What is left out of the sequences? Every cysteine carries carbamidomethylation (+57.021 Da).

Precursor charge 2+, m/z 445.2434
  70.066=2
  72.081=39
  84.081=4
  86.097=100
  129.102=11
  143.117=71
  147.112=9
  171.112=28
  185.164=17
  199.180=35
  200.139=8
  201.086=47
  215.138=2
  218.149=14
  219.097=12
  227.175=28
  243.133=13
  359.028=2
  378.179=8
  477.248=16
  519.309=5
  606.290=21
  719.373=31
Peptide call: AVIEVCAK [high, 99%]
Elemental formula: C38H68N10O12S; Precursor error: -1.8 ppm; Precursor neutral mass: 888.472 Da; Stretches of unproven order: A1-V2
Fragment annotation:
y1+	147.112
y2+	218.149
y3+	378.179
y4+	477.248
y5+	606.290
y6+	719.373
b2+	171.112
y1-H2O+	129.102
y2-H2O+	200.139
a2+	143.117
internal-IE-CO	215.138
internal-IE	243.133
V immonium	72.081
K-NH3 immonium	84.081
L/I immonium	86.097

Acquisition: Sample source (organism): Pseudomonas putida KT2440. Experimental condition: strain: PaW85 (KT2440 isogenic); material: whole cells; genotype: rluA deletion; medium: M9 glucose + casamino acids; time: mid-log phase. Peptides were produced with trypsin as the protease. The instrument was LTQ Orbitrap XL.